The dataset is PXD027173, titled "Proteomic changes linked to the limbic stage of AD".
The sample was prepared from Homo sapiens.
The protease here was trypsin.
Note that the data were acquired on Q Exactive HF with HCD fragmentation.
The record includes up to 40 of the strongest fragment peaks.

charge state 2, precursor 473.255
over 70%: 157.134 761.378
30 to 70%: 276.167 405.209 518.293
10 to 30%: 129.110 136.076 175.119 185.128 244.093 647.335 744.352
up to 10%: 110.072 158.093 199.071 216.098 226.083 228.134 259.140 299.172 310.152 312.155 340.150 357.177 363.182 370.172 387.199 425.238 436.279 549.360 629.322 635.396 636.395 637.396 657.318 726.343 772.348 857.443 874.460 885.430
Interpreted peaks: 175.119 [y1], 276.167 [y2], 405.209 [y3], 518.293 [y4], 647.335 [y5], 761.378 [y6], 874.460 [y7], 185.128 [b2], 299.172 [b3], 158.093 [y1-NH3], 259.140 [y2-NH3], 387.199 [y3-H2O], 629.322 [y5-H2O], 744.352 [y6-NH3], 857.443 [y7-NH3], 157.134 [a2], 216.098 [NE-CO internal], 226.083 [NE-H2O internal], 228.134 [LN internal], 244.093 [NE internal], 357.177 [LNE internal]
Candidate: ALNEIETR, 99%
Modified residues: none
Theoretical neutral mass: 944.4927 Da
Intensity explained: 83%
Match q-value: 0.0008
Source protein: Syntaxin-1B (STX1B, P61266)
Location: 190-197
Organism: Homo sapiens
Cleavage: one end was not made by the enzyme